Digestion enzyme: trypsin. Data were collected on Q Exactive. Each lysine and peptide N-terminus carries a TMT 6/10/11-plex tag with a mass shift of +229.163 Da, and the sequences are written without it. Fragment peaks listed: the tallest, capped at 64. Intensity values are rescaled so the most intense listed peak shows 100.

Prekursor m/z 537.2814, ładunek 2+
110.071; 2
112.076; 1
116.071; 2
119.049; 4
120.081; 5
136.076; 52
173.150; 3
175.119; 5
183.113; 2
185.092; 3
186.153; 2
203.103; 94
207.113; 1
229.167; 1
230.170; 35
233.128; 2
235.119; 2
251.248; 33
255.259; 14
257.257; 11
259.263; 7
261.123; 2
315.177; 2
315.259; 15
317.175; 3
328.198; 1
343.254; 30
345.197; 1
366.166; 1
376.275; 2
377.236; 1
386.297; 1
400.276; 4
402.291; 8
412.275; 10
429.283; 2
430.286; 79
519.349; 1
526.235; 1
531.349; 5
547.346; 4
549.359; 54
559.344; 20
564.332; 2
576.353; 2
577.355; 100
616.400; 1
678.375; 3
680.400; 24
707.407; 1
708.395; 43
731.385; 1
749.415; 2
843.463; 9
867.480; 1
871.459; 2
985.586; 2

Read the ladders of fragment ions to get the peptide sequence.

The neutral mass calculated from the precursor m/z 537.2814 and charge 2+ is 1072.548 Da.

b ions in order from the N-terminus, measured from a proton (1.007):
b1 343.254: +342.247 = L/I with the terminal +229.16
b2 430.286: +87.032 = S
b3 577.355: +147.069 = F
b4 708.395: +131.040 = M
b5 871.459: +163.064 = Y
Step from the last b ion to MH+ less water: 184.09 = perhaps P + S (order unknown)

So far the sequence reads LSFMY<184.09>, with masses in place of the unread parts. L is written for L/I.

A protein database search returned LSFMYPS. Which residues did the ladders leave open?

PS accounts for the 184.09 gap (calc. 184.085).
Calculated mass 1072.547 Da; observed 1072.548 Da.

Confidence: 90%
Annotation:
y2 203.103
y3 366.166
b1 343.254
b2 430.286
b3 577.355
b4 708.395
b5 871.459
y2-18 185.092
b2-18 412.275
b3-18 559.344
a1 315.259
a2 402.291
a3 549.359
a4 680.400
a5 843.463
int. YP-28 233.128
int. YP 261.123
immonium F 120.081
immonium Y 136.076
cleaved tag 230.170